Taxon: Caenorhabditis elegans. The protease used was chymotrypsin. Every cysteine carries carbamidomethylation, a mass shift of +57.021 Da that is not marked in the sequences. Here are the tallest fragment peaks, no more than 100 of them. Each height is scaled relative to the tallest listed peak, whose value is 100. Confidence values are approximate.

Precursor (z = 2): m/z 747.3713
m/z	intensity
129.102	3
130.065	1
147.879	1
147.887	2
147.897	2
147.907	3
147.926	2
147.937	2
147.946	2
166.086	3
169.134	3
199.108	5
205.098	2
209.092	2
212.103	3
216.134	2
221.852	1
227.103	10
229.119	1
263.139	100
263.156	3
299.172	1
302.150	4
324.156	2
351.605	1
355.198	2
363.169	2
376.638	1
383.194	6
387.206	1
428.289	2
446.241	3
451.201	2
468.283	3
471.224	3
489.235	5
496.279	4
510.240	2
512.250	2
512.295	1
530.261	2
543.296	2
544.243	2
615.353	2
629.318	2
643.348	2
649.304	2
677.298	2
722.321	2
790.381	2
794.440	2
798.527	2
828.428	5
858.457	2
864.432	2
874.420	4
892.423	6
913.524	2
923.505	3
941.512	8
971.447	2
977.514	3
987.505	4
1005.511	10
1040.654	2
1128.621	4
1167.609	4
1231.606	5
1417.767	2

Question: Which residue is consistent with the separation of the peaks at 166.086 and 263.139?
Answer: Between the peaks lies a gap of 97.053, matching proline (P), for which the residue mass is 97.053.

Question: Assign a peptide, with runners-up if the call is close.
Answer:
#1 SKM(ox)FPDGLIPEPF (prob. 99%)

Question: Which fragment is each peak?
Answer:
263.14	y2
1005.51	b9
227.10	int PE
941.51	b9-CH4SO
892.42	b8
383.19	int PDGL
1231.61	b11
489.24	y4
199.11	b2-NH3
828.43	b8-CH4SO
496.28	int PDGLI
987.51	b9-H2O
1167.61	b11-CH4SO
874.42	b8-H2O
166.09	y1
977.51	a9
471.22	y4-H2O
446.24	b4-CH4SO
864.43	a8
209.09	int PE-H2O
510.24	b4
543.30	b5-CH4SO
363.17	b3
216.13	b2
324.16	int PEP
722.32	b6
299.17	b3-CH4SO

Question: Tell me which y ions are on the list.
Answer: y1, y2 and y4.

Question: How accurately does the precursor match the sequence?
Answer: Theory gives m/z 747.3709; the error is then +0.6 ppm.